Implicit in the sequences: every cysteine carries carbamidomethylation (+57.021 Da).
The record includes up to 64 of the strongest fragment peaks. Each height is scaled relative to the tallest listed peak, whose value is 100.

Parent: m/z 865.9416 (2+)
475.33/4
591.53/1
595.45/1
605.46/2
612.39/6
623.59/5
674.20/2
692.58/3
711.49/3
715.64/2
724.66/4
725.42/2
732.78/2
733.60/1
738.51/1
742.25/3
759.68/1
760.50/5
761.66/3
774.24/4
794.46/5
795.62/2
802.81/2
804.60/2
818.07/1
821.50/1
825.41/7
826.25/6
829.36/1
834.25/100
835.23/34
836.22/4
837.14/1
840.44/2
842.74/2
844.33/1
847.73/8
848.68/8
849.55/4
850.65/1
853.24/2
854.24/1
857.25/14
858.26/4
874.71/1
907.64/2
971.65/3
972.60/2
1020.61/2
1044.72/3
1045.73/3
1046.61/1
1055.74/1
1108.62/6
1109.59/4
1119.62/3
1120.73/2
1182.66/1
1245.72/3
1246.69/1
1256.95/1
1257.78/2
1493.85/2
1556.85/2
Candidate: ALVTTHHLM[+15.9949]VHGNER (very high)
PTMs: oxidation on M9; Monoisotopic mass: 1729.8682 Da; Error: +0.2 ppm; Intensity explained: 22%; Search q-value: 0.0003; Source protein: Clathrin coat assembly protein AP180 (Snap91, Q61548); Protein positions: 78-92; Organism: Mus musculus; Observed mass: 1729.869 Da; Order not fixed by the main ion series: A1-V3, L8-M9, G12-E14
Peak identities:
857.25  prec-H2O++
612.39  y5+
1108.62  y9+
760.50  b7+
724.66  y12++
1109.59  y9+ M+1
475.33  y4+
971.65  y8+
711.49  y6+
1119.62  b10+
761.66  b7+ M+1
1245.72  y10+
605.46  b6-H2O+
840.44  y7-H2O+
972.60  y8+ M+1
1020.61  b9+
1556.85  b14+
1120.73  b10+ M+1
1246.69  y10+ M+1

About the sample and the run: The origin of the sample is Mus musculus. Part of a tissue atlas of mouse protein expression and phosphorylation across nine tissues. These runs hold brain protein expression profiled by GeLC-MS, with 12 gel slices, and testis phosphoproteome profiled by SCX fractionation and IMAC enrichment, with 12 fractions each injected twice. Sample conditions: run type: fraction series; material: brain; extract: whole proteome, in-gel tryptic digest; fraction: 4. The proteins had been digested by trypsin. These are CID spectra acquired on LTQ Orbitrap. Low-resolution MS/MS; allow 0.5 m/z on fragment masses.